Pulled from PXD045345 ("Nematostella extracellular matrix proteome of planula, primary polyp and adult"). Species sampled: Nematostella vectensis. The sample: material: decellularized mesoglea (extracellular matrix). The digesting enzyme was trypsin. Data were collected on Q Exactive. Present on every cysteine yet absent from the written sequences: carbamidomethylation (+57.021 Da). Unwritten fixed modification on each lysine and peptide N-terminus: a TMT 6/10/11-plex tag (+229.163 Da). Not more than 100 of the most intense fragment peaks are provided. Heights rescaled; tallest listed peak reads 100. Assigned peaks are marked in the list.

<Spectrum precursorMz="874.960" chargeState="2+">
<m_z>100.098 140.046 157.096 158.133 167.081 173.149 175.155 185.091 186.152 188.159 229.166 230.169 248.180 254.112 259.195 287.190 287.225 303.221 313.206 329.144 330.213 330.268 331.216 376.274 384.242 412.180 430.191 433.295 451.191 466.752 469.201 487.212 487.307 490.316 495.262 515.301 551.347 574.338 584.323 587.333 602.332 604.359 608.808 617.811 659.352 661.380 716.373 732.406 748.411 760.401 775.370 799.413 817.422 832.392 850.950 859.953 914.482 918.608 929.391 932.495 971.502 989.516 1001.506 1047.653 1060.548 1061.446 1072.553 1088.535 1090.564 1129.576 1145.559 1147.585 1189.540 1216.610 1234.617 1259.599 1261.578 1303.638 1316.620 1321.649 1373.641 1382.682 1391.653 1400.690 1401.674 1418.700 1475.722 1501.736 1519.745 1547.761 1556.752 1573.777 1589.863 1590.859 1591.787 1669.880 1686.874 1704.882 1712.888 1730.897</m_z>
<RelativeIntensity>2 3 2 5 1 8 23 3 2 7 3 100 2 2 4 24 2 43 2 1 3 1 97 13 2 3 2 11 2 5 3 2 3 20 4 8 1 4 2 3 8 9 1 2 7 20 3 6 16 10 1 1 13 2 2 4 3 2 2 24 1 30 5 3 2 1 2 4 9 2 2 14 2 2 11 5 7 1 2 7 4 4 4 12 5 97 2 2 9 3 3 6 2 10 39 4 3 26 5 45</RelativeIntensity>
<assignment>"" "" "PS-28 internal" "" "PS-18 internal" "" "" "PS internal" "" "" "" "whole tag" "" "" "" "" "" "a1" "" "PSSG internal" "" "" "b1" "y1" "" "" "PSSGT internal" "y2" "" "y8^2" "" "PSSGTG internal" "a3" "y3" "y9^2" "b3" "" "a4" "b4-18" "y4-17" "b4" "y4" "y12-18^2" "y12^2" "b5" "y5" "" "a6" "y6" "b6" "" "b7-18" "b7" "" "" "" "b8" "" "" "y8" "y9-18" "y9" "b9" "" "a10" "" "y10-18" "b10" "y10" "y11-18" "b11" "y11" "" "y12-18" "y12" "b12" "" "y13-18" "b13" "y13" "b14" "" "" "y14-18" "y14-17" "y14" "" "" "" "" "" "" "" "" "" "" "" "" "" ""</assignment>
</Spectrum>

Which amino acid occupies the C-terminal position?
K = lysine.

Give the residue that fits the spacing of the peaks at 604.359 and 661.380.
gap=57.021; residue=glycine (G); residue mass=57.021

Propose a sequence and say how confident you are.
TPSSGTGPSSGNGGK (confident)

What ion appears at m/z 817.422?
m/z 817.422, ion b7, the first 7 residues (TPSSGTG), charge 1+.

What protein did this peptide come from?
Trypsin-containing gene product B (trypsinB, A0A1T4JH32), residues 415 to 429 (not unique: other genes encoding it, 1).

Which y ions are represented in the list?
y1, y2, y3, y4, y5, y6, y8, y9, y10, y11, y12, y13 and y14.

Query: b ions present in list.
b1, b3, b4, b5, b6, b7, b8, b9, b10, b11, b12, b13 and b14.